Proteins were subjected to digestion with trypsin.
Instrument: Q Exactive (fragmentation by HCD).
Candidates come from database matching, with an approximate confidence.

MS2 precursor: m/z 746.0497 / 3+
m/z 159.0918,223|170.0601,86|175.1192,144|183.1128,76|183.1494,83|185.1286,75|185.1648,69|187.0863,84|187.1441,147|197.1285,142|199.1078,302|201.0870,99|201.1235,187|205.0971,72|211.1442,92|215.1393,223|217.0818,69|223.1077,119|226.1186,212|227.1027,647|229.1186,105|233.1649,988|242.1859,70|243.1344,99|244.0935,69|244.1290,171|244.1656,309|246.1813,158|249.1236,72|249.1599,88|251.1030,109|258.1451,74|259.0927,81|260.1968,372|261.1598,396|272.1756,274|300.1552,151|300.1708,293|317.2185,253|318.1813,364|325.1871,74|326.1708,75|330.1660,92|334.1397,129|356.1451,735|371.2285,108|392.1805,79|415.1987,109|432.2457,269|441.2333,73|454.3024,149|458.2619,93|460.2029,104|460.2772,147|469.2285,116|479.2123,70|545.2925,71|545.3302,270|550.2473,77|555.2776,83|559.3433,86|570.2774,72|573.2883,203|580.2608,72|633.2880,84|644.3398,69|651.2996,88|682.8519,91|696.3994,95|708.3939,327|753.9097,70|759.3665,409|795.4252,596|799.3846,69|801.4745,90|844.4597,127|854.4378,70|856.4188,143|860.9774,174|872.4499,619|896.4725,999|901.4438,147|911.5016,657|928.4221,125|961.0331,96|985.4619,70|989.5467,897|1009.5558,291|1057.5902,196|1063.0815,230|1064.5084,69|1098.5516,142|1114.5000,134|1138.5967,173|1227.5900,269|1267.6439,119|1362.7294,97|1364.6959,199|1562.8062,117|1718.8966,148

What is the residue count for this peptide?
Number of residues: 19.

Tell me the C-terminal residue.
Lysine [K].

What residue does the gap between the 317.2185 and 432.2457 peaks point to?
That is a gap of 115.0272, so it matches aspartate (D) (residue mass 115.0269).

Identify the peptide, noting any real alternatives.
IWDKTDIPEEITSYLDAVK
Estimated probability: 99%
Alternative assignments: n/a

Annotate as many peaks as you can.
* 159.0918 = imm W
* 246.1813 = y2
* 272.1756 = a2
* 300.1552 = internal-LDA
* 300.1708 = b2
* 317.2185 = y3
* 326.1708 = internal-DIP
* 330.1660 = internal-TDI
* 356.1451 = internal-PEE
* 392.1805 = internal-YLD
* 415.1987 = b3
* 432.2457 = y4
* 458.2619 = internal-KTDI
* 460.2029 = internal-DKTD
* 469.2285 = internal-IPEE
* 479.2123 = internal-SYLD
* 545.3302 = y5
* 570.2774 = internal-PEEIT
* 644.3398 = b5
* 682.8519 = y12^2
* 708.3939 = y6
* 759.3665 = b6
* 795.4252 = y7
* 844.4597 = a7
* 854.4378 = b7-18
* 872.4499 = b7
* 896.4725 = y8
* 1009.5558 = y9
* 1098.5516 = b9
* 1138.5967 = y10
* 1227.5900 = b10
* 1267.6439 = y11
* 1364.6959 = y12

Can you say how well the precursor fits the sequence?
Using the theoretical m/z of 746.0510, one obtains an error of -1.7 ppm.